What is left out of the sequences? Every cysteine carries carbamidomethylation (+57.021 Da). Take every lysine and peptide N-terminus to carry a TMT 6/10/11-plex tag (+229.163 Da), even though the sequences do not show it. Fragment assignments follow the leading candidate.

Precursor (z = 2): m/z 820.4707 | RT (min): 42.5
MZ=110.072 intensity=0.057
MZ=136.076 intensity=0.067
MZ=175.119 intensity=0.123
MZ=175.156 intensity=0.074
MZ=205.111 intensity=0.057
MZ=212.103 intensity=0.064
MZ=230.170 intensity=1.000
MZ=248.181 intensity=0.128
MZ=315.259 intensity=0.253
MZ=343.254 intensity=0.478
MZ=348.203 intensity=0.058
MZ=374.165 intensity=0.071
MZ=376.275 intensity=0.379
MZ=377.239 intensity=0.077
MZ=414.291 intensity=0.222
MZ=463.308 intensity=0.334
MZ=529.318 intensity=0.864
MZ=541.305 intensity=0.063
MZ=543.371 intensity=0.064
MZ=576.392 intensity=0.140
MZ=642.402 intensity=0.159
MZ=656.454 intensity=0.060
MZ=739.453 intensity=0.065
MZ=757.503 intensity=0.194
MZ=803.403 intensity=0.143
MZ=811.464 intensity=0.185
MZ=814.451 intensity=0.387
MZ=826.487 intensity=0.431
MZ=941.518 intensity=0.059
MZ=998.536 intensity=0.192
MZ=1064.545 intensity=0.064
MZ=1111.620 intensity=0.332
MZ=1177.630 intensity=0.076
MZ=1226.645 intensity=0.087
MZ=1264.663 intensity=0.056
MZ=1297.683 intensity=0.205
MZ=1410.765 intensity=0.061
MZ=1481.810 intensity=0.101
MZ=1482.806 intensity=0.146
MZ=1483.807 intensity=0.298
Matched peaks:
y1: 376.275
y2: 463.308
y3: 576.392
y4: 739.453
y5: 826.487
y6: 941.518
y7: 998.536
y8: 1111.620
y9: 1226.645
y10: 1297.683
b1: 343.254
b2: 414.291
b3: 529.318
b4: 642.402
b6: 814.451
b8: 1064.545
b9: 1177.630
b10: 1264.663
a1: 315.259
parent-H2O²⁺: 811.464
immonium Y: 136.076
whole tag: 230.170
Proposed peptide: IADLGDSYLSK (secure, 99%)
Modified residues: only the fixed ones; Theoretical neutral mass: 1638.9234 Da; Error: +2.1 ppm; Share of listed intensity explained: 77%; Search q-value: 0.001; Organism: Oceanidesulfovibrio marinus; Neutral mass: 1638.927 Da; Termini: one end was not made by the enzyme

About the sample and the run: The origin of the sample is Oceanidesulfovibrio marinus. The digesting enzyme was trypsin. Acquisition: HCD on Q Exactive Plus.